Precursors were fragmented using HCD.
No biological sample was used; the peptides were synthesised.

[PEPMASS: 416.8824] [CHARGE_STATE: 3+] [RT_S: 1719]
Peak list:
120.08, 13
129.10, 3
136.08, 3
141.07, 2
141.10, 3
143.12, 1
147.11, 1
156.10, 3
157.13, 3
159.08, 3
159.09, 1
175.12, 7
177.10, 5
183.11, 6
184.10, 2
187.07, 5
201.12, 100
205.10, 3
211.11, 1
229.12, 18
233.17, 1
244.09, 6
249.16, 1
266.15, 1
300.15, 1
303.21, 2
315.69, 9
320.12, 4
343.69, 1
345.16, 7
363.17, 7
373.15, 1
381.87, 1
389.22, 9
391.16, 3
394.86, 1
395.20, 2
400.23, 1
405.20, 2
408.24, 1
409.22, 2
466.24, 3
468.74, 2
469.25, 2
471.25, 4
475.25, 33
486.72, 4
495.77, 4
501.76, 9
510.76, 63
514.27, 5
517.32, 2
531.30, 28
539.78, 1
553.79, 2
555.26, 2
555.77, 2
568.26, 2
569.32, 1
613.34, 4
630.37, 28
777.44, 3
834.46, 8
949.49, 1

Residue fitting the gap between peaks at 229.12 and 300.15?
Peak-to-peak difference 71.03; matches alanine (A), residue mass 71.04.

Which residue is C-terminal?
R, arginine.

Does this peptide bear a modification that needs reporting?
No, nothing to report.

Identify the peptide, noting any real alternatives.
DLADGFVNNKR
How sure: near certain

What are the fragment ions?
175.12: y_1, 303.21: y_2, 531.30: y_4, 266.15: y_4++, 630.37: y_5, 315.69: y_5++, 777.44: y_6, 389.22: y_6++, 834.46: y_7, 949.49: y_8, 475.25: y_8++, 510.76: y_9++, 229.12: b_2, 300.15: b_3, 400.23: y_3-NH3, 514.27: y_4-NH3, 613.34: y_5-NH3, 409.22: y_7-NH3++, 466.24: y_8-H2O++, 501.76: y_9-H2O++, 211.11: b_2-H2O, 201.12: a_2, 159.08: int AD-CO, 177.10: int GF-CO, 187.07: int AD, 205.10: int GF, 244.09: int ADG, 320.12: int DGF, 391.16: int ADGF, 120.08: imm F

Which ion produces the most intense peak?
Ion a_2 is the peak at m/z 201.12: the first 2 residues (DL), charge 1+, minus CO.

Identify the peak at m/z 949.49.
You are looking at y_8 at m/z 949.49, which corresponds to the last 8 residues (DGFVNNKR), charge 1+.

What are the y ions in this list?
y1, y2, y4, y5, y6, y7, y8 and y9.